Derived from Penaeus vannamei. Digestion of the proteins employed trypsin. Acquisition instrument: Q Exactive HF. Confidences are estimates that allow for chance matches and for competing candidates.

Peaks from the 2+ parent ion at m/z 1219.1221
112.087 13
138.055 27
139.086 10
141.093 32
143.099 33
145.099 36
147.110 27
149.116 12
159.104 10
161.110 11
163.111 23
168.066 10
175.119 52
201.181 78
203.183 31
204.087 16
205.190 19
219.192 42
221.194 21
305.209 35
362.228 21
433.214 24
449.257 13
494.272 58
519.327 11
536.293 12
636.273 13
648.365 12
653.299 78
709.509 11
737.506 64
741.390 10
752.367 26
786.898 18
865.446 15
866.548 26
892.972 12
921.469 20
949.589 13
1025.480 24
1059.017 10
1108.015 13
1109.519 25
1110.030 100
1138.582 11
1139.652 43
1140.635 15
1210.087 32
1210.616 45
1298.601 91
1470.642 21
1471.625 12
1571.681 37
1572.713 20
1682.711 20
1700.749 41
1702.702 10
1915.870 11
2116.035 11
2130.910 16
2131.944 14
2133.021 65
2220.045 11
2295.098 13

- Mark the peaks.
  y11 (1298.601) | y6 (653.299) | b1 (737.506) | y1 (175.119) | prec-NH3^2+ (1210.616) | b5 (1139.652) | y15 (1700.749) | y14 (1571.681) | y7 (752.367) | b2 (866.548) | y9 (1025.480) | y4 (433.214) | y13 (1470.642) | y15-H2O (1682.711) | b8^2+ (786.898) | y8 (865.446) | Imm-R-NH3 (112.087) | y6-NH3 (636.273) | b3-H2O (949.589) | b10^2+ (892.972) | a1 (709.509) | y10 (1138.582)

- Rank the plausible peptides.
  1. (+304.21)-K(+304.21)ETGDC(+57.02)LC(+57.02)LVGYSGNR, firm, 99%

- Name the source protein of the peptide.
  Laminin subunit alpha (C7M84_002668, A0A423TQC0), residues 414 to 429.